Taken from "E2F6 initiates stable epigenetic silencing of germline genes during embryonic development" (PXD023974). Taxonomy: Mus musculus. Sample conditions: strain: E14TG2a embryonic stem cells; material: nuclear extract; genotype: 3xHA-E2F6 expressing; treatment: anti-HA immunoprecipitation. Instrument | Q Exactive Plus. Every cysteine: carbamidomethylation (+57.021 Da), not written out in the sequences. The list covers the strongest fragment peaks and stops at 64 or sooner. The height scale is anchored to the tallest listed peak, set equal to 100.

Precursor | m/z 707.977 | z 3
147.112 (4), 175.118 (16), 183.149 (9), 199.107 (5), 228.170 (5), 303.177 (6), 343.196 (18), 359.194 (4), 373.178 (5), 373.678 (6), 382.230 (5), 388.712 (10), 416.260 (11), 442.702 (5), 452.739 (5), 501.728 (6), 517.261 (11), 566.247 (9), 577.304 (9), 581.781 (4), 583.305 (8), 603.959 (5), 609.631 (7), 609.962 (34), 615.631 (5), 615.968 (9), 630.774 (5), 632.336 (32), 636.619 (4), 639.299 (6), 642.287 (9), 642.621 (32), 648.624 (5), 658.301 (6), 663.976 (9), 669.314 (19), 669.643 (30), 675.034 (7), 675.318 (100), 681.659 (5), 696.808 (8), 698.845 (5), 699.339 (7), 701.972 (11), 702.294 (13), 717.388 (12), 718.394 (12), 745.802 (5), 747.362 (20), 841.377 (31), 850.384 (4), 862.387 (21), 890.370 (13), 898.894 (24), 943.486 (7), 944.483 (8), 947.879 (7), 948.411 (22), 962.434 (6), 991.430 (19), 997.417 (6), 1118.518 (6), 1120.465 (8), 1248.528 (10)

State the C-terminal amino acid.
Arginine [R].

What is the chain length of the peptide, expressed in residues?
Peptide length = 18 residues.

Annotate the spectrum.
- y1 +R, 175.118
- y2 +Q, 303.177
- y3 +L, 416.260
- y5 +SE, 632.336
- y6 +D, 747.362
- y7 +D, 862.387
- y8 +E, 991.430
- y9 +E, 1120.465
- y11 +GA, 1248.528
- y15²⁺, 890.370
- y16²⁺ +D, 947.879
- y17²⁺ +V, 997.417
- b2 +KV, 228.170
- b3 +D, 343.196
- b9²⁺, 501.728
- b10²⁺ +E, 566.247
- b11²⁺ +E, 630.774
- b13²⁺ +DD, 745.802
- y15-H3PO4²⁺, 841.377
- y16-H3PO4²⁺, 898.894
- b7-H3PO4²⁺, 388.712
- b9-H3PO4²⁺, 452.739
- b10-H3PO4²⁺, 517.261
- b11-H3PO4²⁺, 581.781
- b12-H3PO4²⁺, 639.299
- b13-H3PO4²⁺, 696.808
- p-H3PO4³⁺, 675.318
- p-H2O³⁺, 701.972
- p-NH3³⁺, 702.294

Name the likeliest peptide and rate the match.
KVDHRAS(+79.97)GAEEDDSELQR, almost certain, 99%

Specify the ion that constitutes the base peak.
The ion observed at m/z 675.318 is p-H3PO4³⁺. It represents the whole peptide after loss of phosphoric acid.

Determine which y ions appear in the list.
y1, y2, y3, y5, y6, y7, y8, y9, y11, y15, y16 and y17.